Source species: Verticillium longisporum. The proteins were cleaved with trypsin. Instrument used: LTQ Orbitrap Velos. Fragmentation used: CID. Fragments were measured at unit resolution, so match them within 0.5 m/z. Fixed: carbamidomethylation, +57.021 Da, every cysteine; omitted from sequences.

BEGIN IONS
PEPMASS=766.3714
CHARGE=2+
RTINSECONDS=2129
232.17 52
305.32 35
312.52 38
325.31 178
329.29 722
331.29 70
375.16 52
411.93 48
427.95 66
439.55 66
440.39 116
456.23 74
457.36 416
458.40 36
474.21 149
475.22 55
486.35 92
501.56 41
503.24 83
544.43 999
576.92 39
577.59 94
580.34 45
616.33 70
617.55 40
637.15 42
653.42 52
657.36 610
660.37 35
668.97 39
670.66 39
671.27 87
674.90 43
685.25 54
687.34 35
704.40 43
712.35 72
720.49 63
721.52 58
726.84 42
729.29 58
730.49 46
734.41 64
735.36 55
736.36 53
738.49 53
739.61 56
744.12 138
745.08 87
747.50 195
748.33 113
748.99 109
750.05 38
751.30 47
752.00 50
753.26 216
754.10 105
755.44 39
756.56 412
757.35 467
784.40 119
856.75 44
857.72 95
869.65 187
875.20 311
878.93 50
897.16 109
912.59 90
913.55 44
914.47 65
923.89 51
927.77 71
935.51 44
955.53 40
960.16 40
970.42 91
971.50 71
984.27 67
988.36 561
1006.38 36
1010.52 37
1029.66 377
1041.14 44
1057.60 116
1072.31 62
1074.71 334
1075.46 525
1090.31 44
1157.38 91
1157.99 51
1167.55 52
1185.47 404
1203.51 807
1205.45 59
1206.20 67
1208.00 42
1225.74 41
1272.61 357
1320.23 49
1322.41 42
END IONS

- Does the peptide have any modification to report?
  Nope.

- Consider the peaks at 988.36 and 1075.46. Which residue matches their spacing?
  The interval measures 87.10 and matches serine (S), residue mass 87.03.

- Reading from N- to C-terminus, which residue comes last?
  The residue is arginine (R).

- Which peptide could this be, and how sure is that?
  1. CVDGACVLLSQPGR (prob. 99%)

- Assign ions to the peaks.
  - y3, 329.29
- b3, 375.16
- y4, 457.36
- y4 isotope, 458.40
- b5, 503.24
- y5, 544.43
- y6, 657.36
- b7-H2O, 744.12
- prec-H2O++, 757.35
- y8, 869.65
- b8, 875.20
- b9-H2O, 970.42
- b9-H2O isotope, 971.50
- b9, 988.36
- y9, 1029.66
- b10-H2O, 1057.60
- b10, 1075.46
- y11, 1157.38
- b11-H2O, 1185.47
- b11, 1203.51
- y12, 1272.61

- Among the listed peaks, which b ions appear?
  b3, b5, b8, b9, b10 and b11.

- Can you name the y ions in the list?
  y3, y4, y5, y6, y8, y9, y11 and y12.

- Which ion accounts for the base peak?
  The peak at m/z 544.43 is y5: the last 5 residues (SQPGR), charge 1+.

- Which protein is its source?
  EGF-like domain-containing protein (BN1708_013074, A0A0G4MKD8), residues 464 to 477 (shared; other genes: 1).